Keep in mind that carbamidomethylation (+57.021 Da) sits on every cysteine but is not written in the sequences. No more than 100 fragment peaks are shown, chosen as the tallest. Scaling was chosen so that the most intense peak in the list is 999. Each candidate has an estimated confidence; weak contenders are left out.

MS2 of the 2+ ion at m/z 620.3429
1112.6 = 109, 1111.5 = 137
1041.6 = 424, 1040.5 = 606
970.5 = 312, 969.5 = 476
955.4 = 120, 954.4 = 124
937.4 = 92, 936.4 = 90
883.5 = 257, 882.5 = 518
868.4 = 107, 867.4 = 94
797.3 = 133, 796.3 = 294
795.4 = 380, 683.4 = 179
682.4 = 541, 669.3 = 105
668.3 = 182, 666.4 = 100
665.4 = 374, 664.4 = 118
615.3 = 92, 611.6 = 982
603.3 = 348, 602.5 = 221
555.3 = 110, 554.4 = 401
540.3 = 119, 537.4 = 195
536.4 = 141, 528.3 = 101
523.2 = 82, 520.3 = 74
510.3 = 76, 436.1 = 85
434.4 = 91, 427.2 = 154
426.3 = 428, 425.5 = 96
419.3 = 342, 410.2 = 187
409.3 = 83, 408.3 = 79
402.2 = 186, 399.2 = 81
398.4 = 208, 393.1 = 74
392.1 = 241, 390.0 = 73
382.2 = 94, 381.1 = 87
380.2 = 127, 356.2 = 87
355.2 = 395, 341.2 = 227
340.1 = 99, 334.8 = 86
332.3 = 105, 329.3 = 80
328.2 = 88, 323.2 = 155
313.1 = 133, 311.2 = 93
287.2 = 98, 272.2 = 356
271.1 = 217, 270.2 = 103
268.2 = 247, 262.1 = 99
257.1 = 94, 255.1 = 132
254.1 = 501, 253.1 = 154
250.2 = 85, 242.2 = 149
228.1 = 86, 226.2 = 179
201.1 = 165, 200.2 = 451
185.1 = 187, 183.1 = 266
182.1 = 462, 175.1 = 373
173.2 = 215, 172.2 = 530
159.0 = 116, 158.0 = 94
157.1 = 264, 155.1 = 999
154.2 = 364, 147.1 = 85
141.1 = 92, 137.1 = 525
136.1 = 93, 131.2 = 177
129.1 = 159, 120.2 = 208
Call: QAASSLQQASLK[Label:13C(6)15N(2)]
Confidence in the match: 0.99
Next best: none close
Mods: a heavy SILAC label on K12
Elemental formula: C45[13C]6H90N14[15N]2O19
Calculated monoisotopic mass: 1238.6710 Da
Error: +0.2 ppm
Cleavages seen: 11 of 11
Organism: Homo sapiens
Measured neutral mass: 1238.671 Da
Order not fixed by the main ion series: none
Peak assignments: 155.1: y1; 268.2: y2; 355.2: y3; 426.3: y4; 554.4: y5; 682.4: y6; 795.4: y7; 398.4: y7(2+); 882.5: y8; 969.5: y9; 1040.5: y10; 1111.5: y11; 200.2: b2; 271.1: b3; 137.1: y1-18; 250.2: y2-18; 408.3: y4-18; 664.4: y6-18; 182.1: b2-18; 253.1: b3-18; 254.1: b3-17; 340.1: b4-18; 341.2: b4-17; 540.3: b6-18; 668.3: b7-18; 867.4: b9-18; 868.4: b9-17; 954.4: b10-18; 172.2: a2; 611.6: precursor-18(2+); 356.2: y3 M+1; 555.3: y5 M+1; 683.4: y6 M+1; 883.5: y8 M+1; 970.5: y9 M+1; 1041.6: y10 M+1; 1112.6: y11 M+1

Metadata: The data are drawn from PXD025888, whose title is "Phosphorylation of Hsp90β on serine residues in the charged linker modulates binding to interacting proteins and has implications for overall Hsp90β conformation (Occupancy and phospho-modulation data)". organism=Homo sapiens. Data were collected on Orbitrap Fusion. Fragments were measured at unit resolution, so match them within 0.5 m/z.